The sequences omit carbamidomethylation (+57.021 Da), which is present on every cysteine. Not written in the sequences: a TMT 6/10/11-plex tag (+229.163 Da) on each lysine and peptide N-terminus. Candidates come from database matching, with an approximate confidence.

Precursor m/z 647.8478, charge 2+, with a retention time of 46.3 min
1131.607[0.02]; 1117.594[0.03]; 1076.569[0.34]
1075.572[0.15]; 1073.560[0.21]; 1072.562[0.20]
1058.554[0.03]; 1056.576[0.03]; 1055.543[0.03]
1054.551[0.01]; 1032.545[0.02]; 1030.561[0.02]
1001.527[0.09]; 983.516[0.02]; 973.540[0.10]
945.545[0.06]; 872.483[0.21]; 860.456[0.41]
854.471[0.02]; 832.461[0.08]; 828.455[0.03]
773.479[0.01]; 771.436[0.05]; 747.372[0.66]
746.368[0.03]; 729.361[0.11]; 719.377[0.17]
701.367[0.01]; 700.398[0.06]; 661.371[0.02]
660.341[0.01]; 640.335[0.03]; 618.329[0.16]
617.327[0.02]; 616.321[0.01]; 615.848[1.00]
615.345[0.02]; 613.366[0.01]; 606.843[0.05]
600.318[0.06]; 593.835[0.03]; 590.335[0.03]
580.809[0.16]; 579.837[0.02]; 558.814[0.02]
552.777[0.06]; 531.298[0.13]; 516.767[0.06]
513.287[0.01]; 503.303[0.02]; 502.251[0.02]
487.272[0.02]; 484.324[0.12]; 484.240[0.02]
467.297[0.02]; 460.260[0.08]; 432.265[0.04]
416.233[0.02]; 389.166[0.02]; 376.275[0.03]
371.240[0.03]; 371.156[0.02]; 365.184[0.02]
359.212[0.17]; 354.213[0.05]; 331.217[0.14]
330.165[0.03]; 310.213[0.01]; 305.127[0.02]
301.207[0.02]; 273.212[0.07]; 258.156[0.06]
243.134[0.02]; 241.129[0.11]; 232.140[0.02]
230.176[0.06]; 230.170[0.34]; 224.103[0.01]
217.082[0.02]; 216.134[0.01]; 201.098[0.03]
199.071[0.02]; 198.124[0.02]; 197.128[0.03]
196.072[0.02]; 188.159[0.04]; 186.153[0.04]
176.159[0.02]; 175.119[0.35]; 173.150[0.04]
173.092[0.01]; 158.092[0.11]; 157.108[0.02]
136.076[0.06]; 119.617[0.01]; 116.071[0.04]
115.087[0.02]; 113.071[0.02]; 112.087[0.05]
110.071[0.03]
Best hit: ETASELLM(+15.99)R
How sure: 99%
Other candidates: nothing close
PTMs: oxidation on M8; Molecular formula: C51[13C]4H96N13[15N]O19S; Theoretical neutral mass: 1293.6801 Da; Cleavages seen: 8 of 8; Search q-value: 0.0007; Protein match: Spectrin beta chain, non-erythrocytic 1 (SPTBN1, Q01082); Location: 1262-1270; Taxon: Homo sapiens; Observed mass: 1293.681 Da
Fragment matches:
112.087: imm R-NH3
157.108: y1-H2O
158.092: y1-NH3
175.119: y1
230.170: cleaved tag
258.156: y2-CH4SO
305.127: y2-NH3
330.165: int SEL
331.217: a1
359.212: b1
371.240: y3-CH4SO
389.166: int TASE
432.265: a2
460.260: b2
484.324: y4-CH4SO
503.303: a3
513.287: b3-H2O
531.298: b3
590.335: a4
600.318: b4-H2O
613.366: y5-CH4SO
615.848: precursor-CH4SO 2+
618.329: b4
660.341: y5-NH3
700.398: y6-CH4SO
719.377: a5
729.361: b5-H2O
747.372: b5
771.436: y7-CH4SO
832.461: a6
860.456: b6
872.483: y8-CH4SO
945.545: a7
973.540: b7
1056.576: b8-CH4SO

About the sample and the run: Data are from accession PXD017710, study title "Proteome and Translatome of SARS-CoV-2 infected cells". organism=Homo sapiens. Experimental condition: run type: fraction series; material: cells; fraction: 3. Proteins were cut into peptides with trypsin. Note that the data were acquired on Q Exactive HF with HCD fragmentation.